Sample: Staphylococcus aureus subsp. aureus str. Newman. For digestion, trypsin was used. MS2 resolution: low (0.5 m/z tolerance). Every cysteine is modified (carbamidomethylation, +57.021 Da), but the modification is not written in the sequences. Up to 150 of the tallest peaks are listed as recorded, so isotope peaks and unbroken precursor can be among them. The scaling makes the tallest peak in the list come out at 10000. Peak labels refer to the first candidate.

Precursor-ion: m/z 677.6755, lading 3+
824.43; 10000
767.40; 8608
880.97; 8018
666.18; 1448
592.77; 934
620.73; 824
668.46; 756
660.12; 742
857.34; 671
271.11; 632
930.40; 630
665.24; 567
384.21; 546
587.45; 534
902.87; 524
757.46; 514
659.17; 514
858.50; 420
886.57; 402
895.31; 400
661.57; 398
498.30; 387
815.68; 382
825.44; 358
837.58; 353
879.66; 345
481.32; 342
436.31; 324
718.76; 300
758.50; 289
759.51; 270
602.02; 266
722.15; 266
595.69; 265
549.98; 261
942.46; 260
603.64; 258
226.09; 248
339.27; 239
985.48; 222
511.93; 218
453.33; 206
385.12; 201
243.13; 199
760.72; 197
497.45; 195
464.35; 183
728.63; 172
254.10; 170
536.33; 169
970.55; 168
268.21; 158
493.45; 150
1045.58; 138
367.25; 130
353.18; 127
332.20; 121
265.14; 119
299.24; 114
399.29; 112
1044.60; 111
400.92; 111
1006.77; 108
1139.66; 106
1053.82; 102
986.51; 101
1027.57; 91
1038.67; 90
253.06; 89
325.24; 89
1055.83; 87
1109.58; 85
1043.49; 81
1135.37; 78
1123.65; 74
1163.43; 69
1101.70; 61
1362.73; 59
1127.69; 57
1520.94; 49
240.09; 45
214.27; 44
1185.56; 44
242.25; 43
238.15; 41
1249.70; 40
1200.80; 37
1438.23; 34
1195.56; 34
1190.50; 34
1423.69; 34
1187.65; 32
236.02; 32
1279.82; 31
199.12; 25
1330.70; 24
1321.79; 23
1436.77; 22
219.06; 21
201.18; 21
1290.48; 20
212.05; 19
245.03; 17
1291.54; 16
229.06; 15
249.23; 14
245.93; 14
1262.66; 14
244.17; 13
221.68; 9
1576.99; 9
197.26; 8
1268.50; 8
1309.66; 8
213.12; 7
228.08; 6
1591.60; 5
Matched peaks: y(12)^2 (661.57), y(13)^2 (718.76), y(14)^2 (767.40), y(15)^2 (824.43), y(16)^2 (880.97), y(17)^2 (930.40), y(17)^3 (620.73), b(3) (271.11), b(4) (384.21), b(5) (498.30), b(5)-NH3 (481.32), b(4) isotope (385.12)
Peptide candidates:
#1 GNVINPDDIVQSHGADTLR[+10.0083], 99%
Modifications: a heavy SILAC label on R19 | Molecular formula: C78[13C]6H137N23[15N]4O31 | Error: -0.5 ppm | Share of listed intensity explained: 62% | Bonds covered: 6 of 18 | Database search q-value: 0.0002 | From protein: Leucine--tRNA ligase (leuS, A6QHU1) | Protein's organism: Staphylococcus aureus | Measured neutral mass: 2030.005 Da | Order taken from the database: G1-N2, D8-R19